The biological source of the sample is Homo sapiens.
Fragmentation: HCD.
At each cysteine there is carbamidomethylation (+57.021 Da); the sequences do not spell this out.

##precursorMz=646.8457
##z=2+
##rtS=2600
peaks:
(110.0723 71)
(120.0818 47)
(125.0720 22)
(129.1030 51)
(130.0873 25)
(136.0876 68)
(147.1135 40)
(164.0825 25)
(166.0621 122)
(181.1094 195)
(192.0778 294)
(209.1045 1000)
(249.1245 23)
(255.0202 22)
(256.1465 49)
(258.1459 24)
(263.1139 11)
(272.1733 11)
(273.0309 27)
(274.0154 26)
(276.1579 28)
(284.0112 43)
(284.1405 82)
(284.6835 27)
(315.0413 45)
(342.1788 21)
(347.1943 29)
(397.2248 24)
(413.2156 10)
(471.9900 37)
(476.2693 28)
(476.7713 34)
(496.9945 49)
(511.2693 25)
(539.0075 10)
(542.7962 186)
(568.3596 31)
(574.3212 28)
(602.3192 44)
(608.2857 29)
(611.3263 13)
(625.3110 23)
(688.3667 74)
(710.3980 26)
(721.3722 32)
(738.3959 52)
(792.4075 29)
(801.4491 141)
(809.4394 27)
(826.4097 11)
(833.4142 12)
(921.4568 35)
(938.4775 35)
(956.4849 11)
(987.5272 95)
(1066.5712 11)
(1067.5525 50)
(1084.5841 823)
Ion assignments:
| m/z | ion |
|---|---|
| 110.0723 | imm. H |
| 129.1030 | y1-H2O |
| 130.0873 | y1-NH3 |
| 147.1135 | y1 |
| 181.1094 | a2 |
| 209.1045 | b2 |
| 256.1465 | int. PW-CO |
| 258.1459 | y2-H2O |
| 276.1579 | y2 |
| 284.1405 | int. PW |
| 342.1788 | int. LNN |
| 347.1943 | y3 |
| 397.2248 | int. PWL |
| 413.2156 | int. NNLA |
| 511.2693 | int. PWLN |
| 542.7962 | y9++ |
| 574.3212 | y5 |
| 602.3192 | y10-H2O++ |
| 611.3263 | y10++ |
| 625.3110 | int. PWLNN |
| 688.3667 | y6 |
| 738.3959 | int. PWLNNL |
| 801.4491 | y7 |
| 833.4142 | b7 |
| 987.5272 | y8 |
| 1066.5712 | y9-H2O |
| 1067.5525 | y9-NH3 |
| 1084.5841 | y9 |
Candidate peptides:
#1 AHPWLNNLAEK (very strong, 99%)
Modifications: none
Molecular formula: C59H89N17O16
Mass error: +7.4 ppm
Bond coverage: 10 of 10
Protein's organism: Homo sapiens
Precursor neutral mass: 1291.677 Da
Order not fixed by the main ion series: none